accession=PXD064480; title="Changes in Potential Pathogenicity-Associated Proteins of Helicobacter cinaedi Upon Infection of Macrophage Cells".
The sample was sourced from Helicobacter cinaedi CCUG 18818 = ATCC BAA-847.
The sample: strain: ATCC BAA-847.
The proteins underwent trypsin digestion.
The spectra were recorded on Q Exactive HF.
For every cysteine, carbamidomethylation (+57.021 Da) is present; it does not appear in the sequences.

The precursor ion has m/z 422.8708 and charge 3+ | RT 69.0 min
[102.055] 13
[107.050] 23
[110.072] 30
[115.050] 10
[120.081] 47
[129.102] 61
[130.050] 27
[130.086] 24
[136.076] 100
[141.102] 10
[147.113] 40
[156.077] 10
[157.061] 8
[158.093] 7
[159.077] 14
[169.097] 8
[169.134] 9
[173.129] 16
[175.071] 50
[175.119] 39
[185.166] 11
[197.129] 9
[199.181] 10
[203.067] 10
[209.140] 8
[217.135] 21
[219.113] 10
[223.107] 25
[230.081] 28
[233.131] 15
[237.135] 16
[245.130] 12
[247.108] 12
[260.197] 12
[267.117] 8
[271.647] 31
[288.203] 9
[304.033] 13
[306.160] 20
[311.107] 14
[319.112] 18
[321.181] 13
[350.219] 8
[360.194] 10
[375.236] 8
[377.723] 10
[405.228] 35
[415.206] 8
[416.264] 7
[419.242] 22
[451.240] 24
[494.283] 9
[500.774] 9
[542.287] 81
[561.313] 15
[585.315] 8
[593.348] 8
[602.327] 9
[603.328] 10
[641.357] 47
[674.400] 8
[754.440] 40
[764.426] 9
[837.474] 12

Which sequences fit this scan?
- DSYM[Oxidation]LVHVMR (0.99)

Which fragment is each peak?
{"110.07": "immonium H", "136.08": "immonium Y", "158.09": "y1-NH3", "175.07": "a2", "175.12": "y1", "203.07": "b2", "209.14": "internal VH-CO", "237.14": "internal VH", "271.65": "y4^2", "306.16": "y2", "311.11": "internal YM[Oxidation]", "321.18": "y5^2", "350.22": "internal LVH", "360.19": "internal M[Oxidation]LV", "377.72": "y6^2", "405.23": "y3", "419.24": "y7-CH4SO^2", "451.24": "y7^2", "542.29": "y4", "641.36": "y5", "754.44": "y6", "837.47": "y7-CH4SO"}

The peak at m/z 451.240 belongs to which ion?
The signal at m/z 451.240 is annotated y7^2: the last 7 residues (MLVHVMR), charge 2+.

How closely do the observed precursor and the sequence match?
The mass error is +0.7 ppm, as the calculated m/z is 422.8705.

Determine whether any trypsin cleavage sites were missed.
No missed sites.

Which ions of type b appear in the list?
b2.